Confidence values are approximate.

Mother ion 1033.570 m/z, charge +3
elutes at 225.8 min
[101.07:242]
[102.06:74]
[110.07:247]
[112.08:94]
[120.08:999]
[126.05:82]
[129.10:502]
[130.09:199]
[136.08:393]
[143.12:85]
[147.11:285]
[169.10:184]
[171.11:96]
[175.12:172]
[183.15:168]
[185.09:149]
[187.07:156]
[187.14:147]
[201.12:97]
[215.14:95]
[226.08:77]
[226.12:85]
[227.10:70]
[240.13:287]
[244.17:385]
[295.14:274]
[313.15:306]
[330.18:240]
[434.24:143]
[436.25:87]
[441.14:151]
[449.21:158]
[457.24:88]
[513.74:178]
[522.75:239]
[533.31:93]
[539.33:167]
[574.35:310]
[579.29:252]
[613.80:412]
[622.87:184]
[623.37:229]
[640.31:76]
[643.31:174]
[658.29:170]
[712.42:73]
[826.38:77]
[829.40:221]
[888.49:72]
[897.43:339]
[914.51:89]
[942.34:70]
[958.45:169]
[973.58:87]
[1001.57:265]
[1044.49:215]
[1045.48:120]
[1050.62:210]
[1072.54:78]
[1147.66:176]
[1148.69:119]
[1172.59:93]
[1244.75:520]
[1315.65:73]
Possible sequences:
  FGHSQTPAAFLSALLPSQPPPAAVNALGLPK picked at isotope +1 (90%)
Theoretical neutral mass: 3096.6760 Da
Intensity explained: 65%
Protein: Palladin (PALLD, Q8WX93)
Precursor neutral mass: 3097.688 Da (M+1 peak)
Stretches of unproven order: F1-T6, P7-A8, S12-A13, L14-Q18, P21-L29
Peaks accounted for:
147.11 y1
244.17 y2
1050.62 y11
574.35 y12++
1244.75 y13
622.87 y13++
658.29 b6
826.38 b8
897.43 b9
449.21 b9++
1044.49 b10
522.75 b10++
579.29 b11++
1315.65 b13
129.10 y1-H2O
130.09 y1-NH3
513.74 b10-H2O++
613.80 b12-H2O++
143.12 int(AV-CO)
169.10 int(PA)
171.11 int(AV)
185.09 int(PS)
201.12 int(LS)
226.12 int(QP)
240.13 int(PAA)
295.14 int(PSQ-H2O)
313.15 int(PSQ)
434.24 int(PPPAA)
436.25 int(PPAAV)
533.31 int(PPPAAV)
101.07 imm. Q
110.07 imm. H
120.08 imm. F

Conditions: The biological source of the sample is Homo sapiens. Sample details: material: primary fibroblasts; treatment: untreated control; extract: nuclear protein fraction; method: LC-MS/MS Q Exactive, data-dependent, label-free. The digesting enzyme was trypsin. How were the ions fragmented? By HCD.